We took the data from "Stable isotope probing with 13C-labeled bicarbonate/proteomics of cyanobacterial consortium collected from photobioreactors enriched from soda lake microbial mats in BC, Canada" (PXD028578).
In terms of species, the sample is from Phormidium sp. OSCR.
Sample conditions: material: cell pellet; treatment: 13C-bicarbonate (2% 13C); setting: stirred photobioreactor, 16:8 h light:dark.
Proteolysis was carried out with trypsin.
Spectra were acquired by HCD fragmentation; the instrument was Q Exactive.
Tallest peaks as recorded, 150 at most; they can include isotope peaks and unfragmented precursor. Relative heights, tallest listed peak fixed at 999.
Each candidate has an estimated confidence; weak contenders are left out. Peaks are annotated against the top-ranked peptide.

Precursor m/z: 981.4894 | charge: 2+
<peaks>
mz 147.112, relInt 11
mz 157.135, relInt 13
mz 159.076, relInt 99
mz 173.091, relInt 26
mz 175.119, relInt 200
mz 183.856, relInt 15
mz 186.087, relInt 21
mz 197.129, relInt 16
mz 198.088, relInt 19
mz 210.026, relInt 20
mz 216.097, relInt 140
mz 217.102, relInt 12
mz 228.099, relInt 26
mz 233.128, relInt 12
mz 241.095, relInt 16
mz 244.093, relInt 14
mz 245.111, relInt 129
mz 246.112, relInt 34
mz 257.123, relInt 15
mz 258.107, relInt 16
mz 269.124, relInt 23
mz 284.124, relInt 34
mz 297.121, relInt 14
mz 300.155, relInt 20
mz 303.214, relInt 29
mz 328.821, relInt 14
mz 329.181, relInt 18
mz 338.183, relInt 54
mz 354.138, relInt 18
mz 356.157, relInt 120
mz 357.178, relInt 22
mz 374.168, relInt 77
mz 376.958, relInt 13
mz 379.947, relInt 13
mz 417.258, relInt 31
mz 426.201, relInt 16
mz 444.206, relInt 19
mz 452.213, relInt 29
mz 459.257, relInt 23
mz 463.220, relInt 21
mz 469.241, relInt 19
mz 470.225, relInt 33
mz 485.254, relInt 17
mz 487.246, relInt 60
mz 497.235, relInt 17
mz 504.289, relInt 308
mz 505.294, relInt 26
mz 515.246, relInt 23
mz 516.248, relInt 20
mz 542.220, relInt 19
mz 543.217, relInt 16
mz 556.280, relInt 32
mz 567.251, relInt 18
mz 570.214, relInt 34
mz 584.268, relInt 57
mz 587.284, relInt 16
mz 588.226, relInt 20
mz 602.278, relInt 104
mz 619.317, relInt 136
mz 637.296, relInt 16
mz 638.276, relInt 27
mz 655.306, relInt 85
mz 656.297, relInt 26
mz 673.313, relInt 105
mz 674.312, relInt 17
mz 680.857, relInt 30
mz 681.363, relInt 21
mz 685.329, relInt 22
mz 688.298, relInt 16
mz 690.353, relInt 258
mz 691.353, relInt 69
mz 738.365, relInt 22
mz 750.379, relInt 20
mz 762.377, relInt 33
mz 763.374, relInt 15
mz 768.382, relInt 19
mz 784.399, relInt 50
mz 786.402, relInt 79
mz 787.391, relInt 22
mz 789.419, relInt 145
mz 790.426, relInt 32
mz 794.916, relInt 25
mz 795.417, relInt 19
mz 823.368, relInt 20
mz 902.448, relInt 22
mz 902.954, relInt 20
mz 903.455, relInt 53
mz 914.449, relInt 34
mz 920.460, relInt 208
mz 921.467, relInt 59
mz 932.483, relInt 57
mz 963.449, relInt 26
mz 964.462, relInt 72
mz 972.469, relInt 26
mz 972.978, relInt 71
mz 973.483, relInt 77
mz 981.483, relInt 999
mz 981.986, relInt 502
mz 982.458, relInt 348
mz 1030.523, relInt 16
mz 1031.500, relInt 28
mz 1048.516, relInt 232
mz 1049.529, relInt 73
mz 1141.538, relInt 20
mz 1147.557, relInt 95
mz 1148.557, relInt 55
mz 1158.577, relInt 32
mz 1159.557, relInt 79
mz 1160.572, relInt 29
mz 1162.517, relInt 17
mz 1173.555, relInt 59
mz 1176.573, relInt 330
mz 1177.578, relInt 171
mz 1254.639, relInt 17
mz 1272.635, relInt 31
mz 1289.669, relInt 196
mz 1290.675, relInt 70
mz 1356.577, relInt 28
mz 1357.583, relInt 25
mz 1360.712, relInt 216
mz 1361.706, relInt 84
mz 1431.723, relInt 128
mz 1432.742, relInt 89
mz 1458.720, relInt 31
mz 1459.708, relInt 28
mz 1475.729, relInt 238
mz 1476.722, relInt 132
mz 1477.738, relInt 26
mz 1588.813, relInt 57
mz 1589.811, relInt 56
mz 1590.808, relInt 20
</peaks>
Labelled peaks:
175.12,y1 +R
303.21,y2 +K
417.26,y3 +N
504.29,y4 +S
619.32,y5 +D
690.35,y6 +A
789.42,y7 +V
920.46,y8 +M
1048.52,y9 +Q
1176.57,y10 +Q
1289.67,y11 +L
1360.71,y12 +A
680.86,y12(2+)
1475.73,y13 +D
738.37,y13(2+)
1588.81,y14 +L
794.92,y14(2+)
902.45,y16(2+) +SQ
159.08,b2 +SA
374.17,b4 +SQ
487.25,b5 +L
602.28,b6 +D
673.31,b7 +A
786.40,b8 +L
914.45,b9 +Q
1173.56,b11 +QM
1272.64,b12 +V
1030.52,y9-H2O
1031.50,y9-NH3
1158.58,y10-H2O
1159.56,y10-NH3
1458.72,y13-NH3
228.10,b3-H2O
356.16,b4-H2O
469.24,b5-H2O
470.23,b5-NH3
584.27,b6-H2O
655.31,b7-H2O
656.30,b7-NH3
768.38,b8-H2O
1254.64,b12-H2O
459.26,a5
972.47,prec-H2O(2+)
972.98,prec-NH3(2+)
981.48,prec(2+)
198.09,internal SQ-H2O
216.10,internal SQ
257.12,internal QQ
300.16,internal LDA
329.18,internal SQL
357.18,internal QLD
444.21,internal SQLD
217.10,internal SQ isotope
505.29,y4 isotope
674.31,b7 isotope
681.36,y12(2+) isotope
691.35,y6 isotope
790.43,y7 isotope
795.42,y14(2+) isotope
902.95,y16(2+) isotope
921.47,y8 isotope
973.48,prec-NH3(2+) isotope
981.99,prec(2+) isotope
1049.53,y9 isotope
1177.58,y10 isotope
1290.68,y11 isotope
1361.71,y12 isotope
1476.72,y13 isotope
1589.81,y14 isotope
1590.81,y14 2nd isotope
Best match: SASQLDALQQMVADSNKR
Reliability: very strong, 99%
Mods: none
Molecular formula: C79H136N26O30S
Precursor mass error: +0.3 ppm
Explained intensity: 76%
Backbone bonds with an ion: 15 of 17
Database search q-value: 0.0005
Peptide ends: one end was not made by the enzyme
Residues whose order the peaks leave open: S1-A2, S3-Q4